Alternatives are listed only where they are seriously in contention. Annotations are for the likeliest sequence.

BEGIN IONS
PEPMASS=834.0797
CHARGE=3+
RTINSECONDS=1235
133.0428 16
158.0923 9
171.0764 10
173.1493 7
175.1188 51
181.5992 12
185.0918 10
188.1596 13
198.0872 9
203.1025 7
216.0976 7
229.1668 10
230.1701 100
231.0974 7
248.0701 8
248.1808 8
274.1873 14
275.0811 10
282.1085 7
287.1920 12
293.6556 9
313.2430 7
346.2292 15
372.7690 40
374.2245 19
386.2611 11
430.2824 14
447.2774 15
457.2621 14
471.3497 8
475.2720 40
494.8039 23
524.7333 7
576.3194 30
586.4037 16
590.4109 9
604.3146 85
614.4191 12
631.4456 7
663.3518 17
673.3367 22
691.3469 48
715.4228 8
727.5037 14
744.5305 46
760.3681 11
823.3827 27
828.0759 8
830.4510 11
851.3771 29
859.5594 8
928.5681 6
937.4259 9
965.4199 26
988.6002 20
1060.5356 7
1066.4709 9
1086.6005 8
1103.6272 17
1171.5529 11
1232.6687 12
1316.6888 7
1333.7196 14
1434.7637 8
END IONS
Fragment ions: y1 +R at 175.1188, y2 +V at 274.1873, y3 +K(tmt) at 631.4456, y4 +L at 744.5305, y4(2+) at 372.7690, y5 +D at 859.5594, y5(2+) at 430.2824, y6 +E at 988.6002, y6(2+) at 494.8039, y7 +D at 1103.6272, y8 +E at 1232.6687, y9 +T at 1333.7196, y10 +T at 1434.7637, b1 +(tmt)-G at 287.1920, b2 +S at 374.2245, b3 +T at 475.2720, b4 +E at 604.3146, b5 +S at 691.3469, b6 +C(cam) at 851.3771, b7 +N at 965.4199, b8 +T at 1066.4709, y1-NH3 at 158.0923, y3-NH3 at 614.4191, y4-NH3 at 727.5037, y7-NH3 at 1086.6005, y9-NH3 at 1316.6888, b3-H2O at 457.2621, b5-H2O at 673.3367, a2 at 346.2292, a3 at 447.2774, a4 at 576.3194, a5 at 663.3518, a6 at 823.3827, a7 at 937.4259, p-H2O(3+) at 828.0759, int(TT-H2O) at 185.0918, int(NT-H2O) at 198.0872, int(TT) at 203.1025, int(NT) at 216.0976, int(TE) at 231.0974, int(SC(cam)) at 248.0701, int(C(cam)N) at 275.0811, int(LK(tmt)) at 471.3497, int(EDLK(tmt)) at 715.4228, imm(C(cam)) at 133.0428, intact tag at 230.1701
Putative peptide: (tmt)-GSTESC(cam)NTTTEDEDLK(tmt)VR (firm, 99%)
Modified residues: a TMT 6/10/11-plex tag on the N-terminus, carbamidomethylation on C6 and a TMT 6/10/11-plex tag on K16
Molecular formula: C95[13C]8H172N26[15N]2O41S
Calculated monoisotopic mass: 2499.2165 Da
Backbone bonds with an ion: 17 of 17
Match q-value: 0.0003
Protein match: Calcium/calmodulin-dependent protein kinase type II subunit gamma (Camk2g, P11730)
Species: Rattus norvegicus
Order not shown by the fragments: none

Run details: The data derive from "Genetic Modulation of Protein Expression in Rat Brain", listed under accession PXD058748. Sample: Rattus norvegicus. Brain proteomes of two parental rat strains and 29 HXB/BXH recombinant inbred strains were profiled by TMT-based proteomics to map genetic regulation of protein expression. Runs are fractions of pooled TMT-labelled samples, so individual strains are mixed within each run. Experimental condition: material: whole brain. Proteins were subjected to digestion with trypsin. Tandem mass spectra were obtained on Orbitrap Fusion by means of HCD fragmentation.